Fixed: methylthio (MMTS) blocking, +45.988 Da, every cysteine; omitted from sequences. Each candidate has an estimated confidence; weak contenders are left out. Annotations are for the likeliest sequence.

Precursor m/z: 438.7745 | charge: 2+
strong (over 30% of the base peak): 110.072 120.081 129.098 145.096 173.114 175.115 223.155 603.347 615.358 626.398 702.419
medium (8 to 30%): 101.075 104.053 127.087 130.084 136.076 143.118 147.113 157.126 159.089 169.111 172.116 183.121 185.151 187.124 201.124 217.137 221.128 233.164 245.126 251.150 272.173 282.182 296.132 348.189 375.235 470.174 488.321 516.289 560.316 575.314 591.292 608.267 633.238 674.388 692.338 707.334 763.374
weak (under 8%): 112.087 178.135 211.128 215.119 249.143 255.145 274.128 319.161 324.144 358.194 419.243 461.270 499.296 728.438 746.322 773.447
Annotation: 626.398 is y6, 251.150 is b2 +HL, 419.243 is b4 +PA, 702.419 is b7 +IIG, 223.155 is a2, 110.072 is immonium H, 112.087 is immonium R-NH3
Hits:
1. HLPAIIGR: 90%
Modifications: none
Measured neutral mass: 875.534 Da
Order not fixed by the main ion series: H1-L2, P3-A4, I5-G7

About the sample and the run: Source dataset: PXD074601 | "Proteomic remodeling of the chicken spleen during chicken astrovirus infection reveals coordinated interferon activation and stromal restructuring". Sampled organism(s): Gallus gallus. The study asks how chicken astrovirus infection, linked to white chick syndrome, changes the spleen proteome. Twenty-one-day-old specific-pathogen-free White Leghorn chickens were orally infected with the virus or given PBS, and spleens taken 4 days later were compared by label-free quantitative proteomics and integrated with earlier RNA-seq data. The sample: strain: specific-pathogen-free White Leghorn; material: spleen; time: 4 days post-infection. The enzyme used for digestion was trypsin. MS used: Q Exactive.